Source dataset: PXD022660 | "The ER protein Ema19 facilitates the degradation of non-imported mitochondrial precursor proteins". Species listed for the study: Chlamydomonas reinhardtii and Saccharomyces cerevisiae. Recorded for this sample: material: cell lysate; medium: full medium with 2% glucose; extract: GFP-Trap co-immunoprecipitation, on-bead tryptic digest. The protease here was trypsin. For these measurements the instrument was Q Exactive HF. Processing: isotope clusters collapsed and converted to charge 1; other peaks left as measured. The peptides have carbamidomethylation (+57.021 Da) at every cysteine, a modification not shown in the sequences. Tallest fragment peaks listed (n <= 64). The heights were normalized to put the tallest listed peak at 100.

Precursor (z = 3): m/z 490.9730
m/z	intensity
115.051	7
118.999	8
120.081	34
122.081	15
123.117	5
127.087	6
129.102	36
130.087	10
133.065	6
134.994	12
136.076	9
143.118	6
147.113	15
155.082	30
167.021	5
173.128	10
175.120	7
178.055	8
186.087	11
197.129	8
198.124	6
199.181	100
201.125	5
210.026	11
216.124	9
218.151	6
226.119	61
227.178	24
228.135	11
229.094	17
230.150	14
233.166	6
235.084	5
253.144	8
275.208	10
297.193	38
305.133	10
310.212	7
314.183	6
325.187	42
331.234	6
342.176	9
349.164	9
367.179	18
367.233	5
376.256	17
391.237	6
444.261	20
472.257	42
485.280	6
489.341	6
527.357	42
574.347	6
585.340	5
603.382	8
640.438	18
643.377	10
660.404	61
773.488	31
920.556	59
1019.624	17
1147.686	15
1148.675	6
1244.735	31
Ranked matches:
  LLPGAVFLGNITKK, probability 99%
Formula: C70H119N17O17
Calculated mass: 1469.8970 Da
Precursor error: +0.1 ppm
Bond coverage: 11 of 13
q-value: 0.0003
Protein: rRNA biogenesis protein RRP5 (RRP5, Q05022)
Order not fixed by the main ion series: G4-A5
Peaks accounted for: a2 199.181; int PGA 226.119; y6 660.404; y8 920.556; int PGAV 325.187; int PGAVF 472.257; y1-H2O 129.102; immonium F 120.081; y12 1244.735; y7 773.488; int PG 155.082; b2 227.178; y9 1019.624; y3 376.256; y1 147.113; y11 1147.686; int TK 230.150; int NI 228.135; y1-NH3 130.087; y2 275.208; y6-NH3 643.377; y5 603.382; y11²⁺ 574.347; int PG-CO 127.087; y4 489.341; int PGAVFL 585.340